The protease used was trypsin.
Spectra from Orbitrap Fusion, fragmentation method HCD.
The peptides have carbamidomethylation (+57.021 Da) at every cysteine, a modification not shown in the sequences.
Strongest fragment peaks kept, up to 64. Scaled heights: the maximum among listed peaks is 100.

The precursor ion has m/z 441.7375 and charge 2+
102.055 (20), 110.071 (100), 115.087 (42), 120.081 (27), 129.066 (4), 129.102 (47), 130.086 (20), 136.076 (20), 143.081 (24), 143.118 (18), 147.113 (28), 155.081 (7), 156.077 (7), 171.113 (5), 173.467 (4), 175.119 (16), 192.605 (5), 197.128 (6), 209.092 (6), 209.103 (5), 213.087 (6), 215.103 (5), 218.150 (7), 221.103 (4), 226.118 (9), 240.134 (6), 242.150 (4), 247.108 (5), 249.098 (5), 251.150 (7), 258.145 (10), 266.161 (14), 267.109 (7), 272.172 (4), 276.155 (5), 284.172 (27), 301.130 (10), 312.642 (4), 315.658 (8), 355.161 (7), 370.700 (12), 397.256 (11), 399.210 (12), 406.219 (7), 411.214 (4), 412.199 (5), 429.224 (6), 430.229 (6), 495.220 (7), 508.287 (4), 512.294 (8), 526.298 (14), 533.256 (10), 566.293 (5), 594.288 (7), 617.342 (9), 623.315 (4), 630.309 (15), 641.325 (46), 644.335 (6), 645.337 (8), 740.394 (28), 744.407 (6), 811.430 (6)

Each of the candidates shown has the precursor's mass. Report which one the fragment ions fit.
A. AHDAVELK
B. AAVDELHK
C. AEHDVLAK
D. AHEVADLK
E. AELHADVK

Option B, AAVDELHK.

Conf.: firm, 99%
Fragment assignments: 102.055 is Imm-E, 110.071 is Imm-H, 115.087 is a2, 129.102 is y1-H2O, 130.086 is y1-NH3, 143.081 is b2, 143.118 is int. AV-CO, 147.113 is y1, 171.113 is int. AV, 215.103 is int. VD, 242.150 is b3, 251.150 is int. LH, 266.161 is y2-H2O, 284.172 is y2, 370.700 is y6^2, 397.256 is y3, 406.219 is y7^2, 495.220 is int. DELH, 508.287 is y4-H2O, 526.298 is y4, 623.315 is y5-H2O, 641.325 is y5, 740.394 is y6, 811.430 is y7